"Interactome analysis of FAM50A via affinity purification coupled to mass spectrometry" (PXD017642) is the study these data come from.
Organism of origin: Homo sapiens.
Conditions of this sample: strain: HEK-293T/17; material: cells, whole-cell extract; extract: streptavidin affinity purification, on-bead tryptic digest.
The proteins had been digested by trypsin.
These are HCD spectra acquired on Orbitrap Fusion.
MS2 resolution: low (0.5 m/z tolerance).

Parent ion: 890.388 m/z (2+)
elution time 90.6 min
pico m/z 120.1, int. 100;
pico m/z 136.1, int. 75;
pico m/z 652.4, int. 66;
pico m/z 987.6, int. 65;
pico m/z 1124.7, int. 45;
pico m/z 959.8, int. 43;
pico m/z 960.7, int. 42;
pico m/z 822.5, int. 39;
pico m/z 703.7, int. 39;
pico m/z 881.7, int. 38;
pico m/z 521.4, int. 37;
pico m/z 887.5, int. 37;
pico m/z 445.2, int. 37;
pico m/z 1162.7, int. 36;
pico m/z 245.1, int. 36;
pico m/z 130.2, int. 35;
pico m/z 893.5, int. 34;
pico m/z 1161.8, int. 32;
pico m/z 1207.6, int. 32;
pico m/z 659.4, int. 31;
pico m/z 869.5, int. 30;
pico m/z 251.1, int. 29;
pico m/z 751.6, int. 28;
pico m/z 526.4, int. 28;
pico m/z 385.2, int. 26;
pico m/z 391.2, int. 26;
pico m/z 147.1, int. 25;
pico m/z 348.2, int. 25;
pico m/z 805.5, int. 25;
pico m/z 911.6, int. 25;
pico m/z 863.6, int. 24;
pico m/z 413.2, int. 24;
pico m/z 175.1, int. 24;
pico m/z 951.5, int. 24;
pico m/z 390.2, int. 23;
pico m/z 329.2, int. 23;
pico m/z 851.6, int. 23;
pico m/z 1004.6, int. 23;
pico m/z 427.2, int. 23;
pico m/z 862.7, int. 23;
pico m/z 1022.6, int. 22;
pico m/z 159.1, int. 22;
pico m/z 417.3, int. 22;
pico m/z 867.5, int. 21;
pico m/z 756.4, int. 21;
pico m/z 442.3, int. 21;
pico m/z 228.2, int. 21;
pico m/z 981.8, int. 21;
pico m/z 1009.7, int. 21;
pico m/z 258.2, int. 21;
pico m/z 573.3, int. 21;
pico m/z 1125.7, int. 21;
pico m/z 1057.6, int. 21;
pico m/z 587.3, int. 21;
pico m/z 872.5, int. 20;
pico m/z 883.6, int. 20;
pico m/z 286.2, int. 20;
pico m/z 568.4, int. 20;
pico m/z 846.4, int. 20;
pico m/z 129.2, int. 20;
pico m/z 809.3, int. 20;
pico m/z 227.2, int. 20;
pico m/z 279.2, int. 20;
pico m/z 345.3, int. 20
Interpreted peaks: {"y1+": 147.1, "y3+": 390.2, "y4+": 521.4, "y5+": 652.4, "y6+": 751.6, "y7+": 822.5, "y8+": 893.5, "y9+": 1022.6, "y11+": 1207.6, "b2+": 227.2, "b4+": 445.2, "b5+": 573.3, "b8+": 887.5, "y1-H2O+": 129.2, "y1-NH3+": 130.2, "y2-NH3+": 258.2, "y7-NH3+": 805.5, "y9-H2O+": 1004.6, "b4-H2O+": 427.2, "a4+": 417.3, "p-H2O++": 881.7, "imm(F)": 120.1}
Best candidate: (pyro)-QDAFQGQEAAVMMDQK
Estimated confidence: 99%
Competing matches: none in contention
Theoretical neutral mass: 1778.7604 Da | Intensity explained: 38% | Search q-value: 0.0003 | Protein: Nuclear receptor coactivator 3 (NCOA3, Q9Y6Q9) | Protein positions: 1092-1107